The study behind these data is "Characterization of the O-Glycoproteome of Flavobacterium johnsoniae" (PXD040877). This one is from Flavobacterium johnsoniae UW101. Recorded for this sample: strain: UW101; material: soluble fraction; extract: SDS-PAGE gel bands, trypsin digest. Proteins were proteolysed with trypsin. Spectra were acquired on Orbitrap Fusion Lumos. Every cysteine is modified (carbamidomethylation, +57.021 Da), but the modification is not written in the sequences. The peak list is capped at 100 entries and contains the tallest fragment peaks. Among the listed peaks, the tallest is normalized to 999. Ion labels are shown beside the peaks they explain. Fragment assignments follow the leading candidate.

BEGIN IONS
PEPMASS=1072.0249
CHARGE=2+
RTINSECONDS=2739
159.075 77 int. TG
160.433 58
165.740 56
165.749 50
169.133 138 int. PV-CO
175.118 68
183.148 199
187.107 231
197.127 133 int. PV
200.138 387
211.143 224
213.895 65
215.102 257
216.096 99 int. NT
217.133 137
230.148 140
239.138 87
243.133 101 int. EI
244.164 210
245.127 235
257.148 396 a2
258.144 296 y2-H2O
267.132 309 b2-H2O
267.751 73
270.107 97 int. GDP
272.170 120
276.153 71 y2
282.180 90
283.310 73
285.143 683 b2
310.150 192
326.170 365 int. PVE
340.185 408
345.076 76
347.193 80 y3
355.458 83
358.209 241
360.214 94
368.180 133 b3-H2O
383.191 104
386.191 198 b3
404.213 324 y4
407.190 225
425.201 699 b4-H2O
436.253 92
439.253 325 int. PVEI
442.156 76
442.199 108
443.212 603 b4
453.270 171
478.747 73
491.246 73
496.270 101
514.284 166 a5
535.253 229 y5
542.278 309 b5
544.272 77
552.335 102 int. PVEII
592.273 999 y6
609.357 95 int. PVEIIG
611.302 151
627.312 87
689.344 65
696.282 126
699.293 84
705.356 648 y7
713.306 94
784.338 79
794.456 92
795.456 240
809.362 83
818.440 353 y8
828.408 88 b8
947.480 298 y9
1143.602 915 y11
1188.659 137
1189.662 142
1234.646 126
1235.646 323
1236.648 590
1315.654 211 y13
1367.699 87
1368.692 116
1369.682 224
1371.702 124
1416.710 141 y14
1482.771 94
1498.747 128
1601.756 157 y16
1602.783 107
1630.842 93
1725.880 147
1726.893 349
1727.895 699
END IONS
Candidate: [+42.0106]-IETGVANTGDPVEIIGMGAEK
Confidence: probable
Alternative assignments: none
Molecular formula: C91H151N23O34S | Theoretical neutral mass: 2142.0515 Da | Explained intensity: 51% | Cleavages seen: 15 of 20 | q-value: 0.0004 | Protein: Elongation factor Tu (tuf, A5FIJ9) | Protein's organism: Flavobacterium johnsoniae | Observed mass: 2142.035 Da | Order taken from the database: I1-E2, A6-N7, G9-D10, P11-V12, E20-K21